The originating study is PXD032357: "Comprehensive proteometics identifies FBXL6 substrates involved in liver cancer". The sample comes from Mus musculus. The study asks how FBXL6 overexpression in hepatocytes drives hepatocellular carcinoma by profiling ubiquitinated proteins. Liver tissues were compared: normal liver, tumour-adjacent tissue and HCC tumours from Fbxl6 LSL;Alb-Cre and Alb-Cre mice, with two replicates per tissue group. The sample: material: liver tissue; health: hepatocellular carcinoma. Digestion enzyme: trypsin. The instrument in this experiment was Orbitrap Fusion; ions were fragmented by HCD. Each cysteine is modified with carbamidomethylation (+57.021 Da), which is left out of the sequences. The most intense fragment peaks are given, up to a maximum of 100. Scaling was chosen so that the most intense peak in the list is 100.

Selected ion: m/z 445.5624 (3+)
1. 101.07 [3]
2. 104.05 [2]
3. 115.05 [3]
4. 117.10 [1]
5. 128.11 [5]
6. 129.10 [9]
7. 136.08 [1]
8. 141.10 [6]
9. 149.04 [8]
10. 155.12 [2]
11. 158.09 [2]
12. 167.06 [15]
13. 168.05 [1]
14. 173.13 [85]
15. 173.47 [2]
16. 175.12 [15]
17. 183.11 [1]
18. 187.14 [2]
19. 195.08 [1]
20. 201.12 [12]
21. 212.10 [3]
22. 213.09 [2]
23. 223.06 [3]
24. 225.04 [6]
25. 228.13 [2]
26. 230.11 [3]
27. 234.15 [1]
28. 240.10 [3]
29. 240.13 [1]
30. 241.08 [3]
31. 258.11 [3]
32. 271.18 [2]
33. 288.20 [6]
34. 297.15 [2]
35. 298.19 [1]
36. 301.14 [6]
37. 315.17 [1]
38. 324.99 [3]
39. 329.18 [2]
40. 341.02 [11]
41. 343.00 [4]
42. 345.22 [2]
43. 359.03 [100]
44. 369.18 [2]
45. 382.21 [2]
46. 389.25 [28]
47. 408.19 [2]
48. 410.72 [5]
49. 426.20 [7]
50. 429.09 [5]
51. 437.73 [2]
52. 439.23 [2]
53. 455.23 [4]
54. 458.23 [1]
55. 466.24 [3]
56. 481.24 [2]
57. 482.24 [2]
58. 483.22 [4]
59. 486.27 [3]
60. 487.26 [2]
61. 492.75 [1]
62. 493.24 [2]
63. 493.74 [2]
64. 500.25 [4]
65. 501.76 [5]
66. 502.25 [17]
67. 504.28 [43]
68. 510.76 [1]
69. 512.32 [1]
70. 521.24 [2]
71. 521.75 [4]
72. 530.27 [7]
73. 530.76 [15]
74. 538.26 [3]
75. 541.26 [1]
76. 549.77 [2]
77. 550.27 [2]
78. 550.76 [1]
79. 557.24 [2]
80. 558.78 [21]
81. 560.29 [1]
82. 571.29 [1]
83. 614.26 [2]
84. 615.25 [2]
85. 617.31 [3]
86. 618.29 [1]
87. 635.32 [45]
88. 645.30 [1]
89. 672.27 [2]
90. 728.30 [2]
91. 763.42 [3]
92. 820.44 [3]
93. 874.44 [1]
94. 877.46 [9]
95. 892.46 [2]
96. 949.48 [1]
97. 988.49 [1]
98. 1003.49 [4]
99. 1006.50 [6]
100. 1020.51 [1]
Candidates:
1) TVQEK(+114.04)MDTIR	99%
Calculated mass: 1333.6660 Da; Precursor error: -0.5 ppm; Bond coverage: 8 of 9; Organism: Mus musculus; Neutral mass: 1333.665 Da; Residues whose order the peaks leave open: T1-V2
Peak identities:
  175.12 y1 +R
  288.20 y2 +I
  389.25 y3 +T
  504.28 y4 +D
  635.32 y5 +M
  877.46 y6 +K(+114.04)
  439.23 y6 2+
  1006.50 y7 +E
  201.12 b2 +TV
  329.18 b3 +Q
  458.23 b4 +E
  158.09 y1-NH3
  271.18 y2-NH3
  486.27 y4-H2O
  618.29 y5-NH3
  988.49 y7-H2O
  558.78 y8-H2O 2+
  183.11 b2-H2O
  173.13 a2
  228.13 internal VQ
  230.11 internal QE-CO
  240.10 internal QE-H2O
  258.11 internal QE
  482.24 internal QEK(+114.04)-H2O
  500.25 internal QEK(+114.04)
  101.07 Imm-Q
  104.05 Imm-M